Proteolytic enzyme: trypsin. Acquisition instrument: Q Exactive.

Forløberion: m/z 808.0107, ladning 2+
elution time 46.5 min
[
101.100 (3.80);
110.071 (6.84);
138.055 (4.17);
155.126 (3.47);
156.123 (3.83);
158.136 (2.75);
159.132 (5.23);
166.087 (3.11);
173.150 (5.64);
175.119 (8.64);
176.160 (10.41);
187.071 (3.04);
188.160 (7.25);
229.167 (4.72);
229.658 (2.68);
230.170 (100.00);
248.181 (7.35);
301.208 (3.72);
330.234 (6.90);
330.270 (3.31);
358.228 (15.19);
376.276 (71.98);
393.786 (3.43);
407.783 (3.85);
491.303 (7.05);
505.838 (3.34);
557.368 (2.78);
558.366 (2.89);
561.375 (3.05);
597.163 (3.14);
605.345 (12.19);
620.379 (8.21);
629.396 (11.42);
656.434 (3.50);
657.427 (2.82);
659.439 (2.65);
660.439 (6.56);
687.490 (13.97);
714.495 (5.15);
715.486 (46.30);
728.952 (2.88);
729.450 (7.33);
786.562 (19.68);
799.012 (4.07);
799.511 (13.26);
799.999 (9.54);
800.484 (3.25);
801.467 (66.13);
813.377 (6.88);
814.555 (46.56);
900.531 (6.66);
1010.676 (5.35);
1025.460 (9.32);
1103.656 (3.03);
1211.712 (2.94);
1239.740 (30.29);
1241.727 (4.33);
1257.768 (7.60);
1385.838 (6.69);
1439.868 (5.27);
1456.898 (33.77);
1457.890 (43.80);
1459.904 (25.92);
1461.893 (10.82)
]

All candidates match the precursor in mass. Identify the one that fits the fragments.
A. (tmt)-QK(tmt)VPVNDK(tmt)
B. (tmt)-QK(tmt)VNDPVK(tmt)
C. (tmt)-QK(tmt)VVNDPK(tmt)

Choose A, (tmt)-QK(tmt)VPVNDK(tmt).

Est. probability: 99%
Fragment ions: whole tag (230.170); y1 (376.276); y5 (801.467); b3 (814.555); b2 (715.486); b7 (1239.740); a3 (786.562); b1 (358.228); a2 (687.490); y3 (605.345); y7++ (629.396); b7++ (620.379); y2 (491.303); a1 (330.234); y6 (900.531); b5 (1010.676); p-H2O++ (799.012); b5++ (505.838)